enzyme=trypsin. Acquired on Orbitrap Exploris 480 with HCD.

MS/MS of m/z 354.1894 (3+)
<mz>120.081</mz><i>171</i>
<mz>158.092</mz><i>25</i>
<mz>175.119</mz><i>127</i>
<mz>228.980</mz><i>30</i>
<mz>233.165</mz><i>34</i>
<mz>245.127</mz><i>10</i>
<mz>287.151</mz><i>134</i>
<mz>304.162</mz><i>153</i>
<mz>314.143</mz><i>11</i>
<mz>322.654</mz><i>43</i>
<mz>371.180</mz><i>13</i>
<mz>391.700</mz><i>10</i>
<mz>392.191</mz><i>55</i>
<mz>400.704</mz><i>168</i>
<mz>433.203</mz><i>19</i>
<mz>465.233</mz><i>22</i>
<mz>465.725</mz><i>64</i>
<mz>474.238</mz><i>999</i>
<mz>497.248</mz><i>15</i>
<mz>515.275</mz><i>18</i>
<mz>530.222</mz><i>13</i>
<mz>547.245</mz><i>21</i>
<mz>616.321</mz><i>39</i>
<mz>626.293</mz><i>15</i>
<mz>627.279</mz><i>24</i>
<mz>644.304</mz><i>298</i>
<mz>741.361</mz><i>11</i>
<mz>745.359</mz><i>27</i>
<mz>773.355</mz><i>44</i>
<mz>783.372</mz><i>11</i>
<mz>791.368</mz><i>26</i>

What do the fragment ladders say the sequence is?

The precursor at m/z 354.1894 with charge 3+ has a neutral mass of 1059.546 Da.

From a start of water plus a proton (19.018), the y ions read from the C-terminal end:
y1 175.119: +156.101 = R
y2 304.162: +129.043 = E
y3 433.203: +129.041 = E
y4 547.245: +114.042 = N
y5 644.304: +97.059 = P
Spacing between the final y ion and MH+: 416.25 = residues left unassigned

These singly charged ions give only part of the sequence: [416.25 Da]PNEER.

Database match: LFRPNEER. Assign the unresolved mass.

416.25 = LFR (calculated 416.254)
Peptide mass: 1059.546 Da (calculated).

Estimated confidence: 0.99
Annotation: immonium F (120.08), y1-NH3 (158.09), y1 (175.12), a2 (233.17), y2 (304.16), y5-NH3²⁺ (314.14), y5²⁺ (322.65), y6-H2O²⁺ (391.70), y6-NH3²⁺ (392.19), y6²⁺ (400.70), y3 (433.20), y7-H2O²⁺ (465.23), y7-NH3²⁺ (465.73), y7²⁺ (474.24), int(RPNE) (497.25), int(FRPN) (515.28), y4-NH3 (530.22), y4 (547.25), y5-H2O (626.29), y5-NH3 (627.28), y5 (644.30), y6-NH3 (783.37)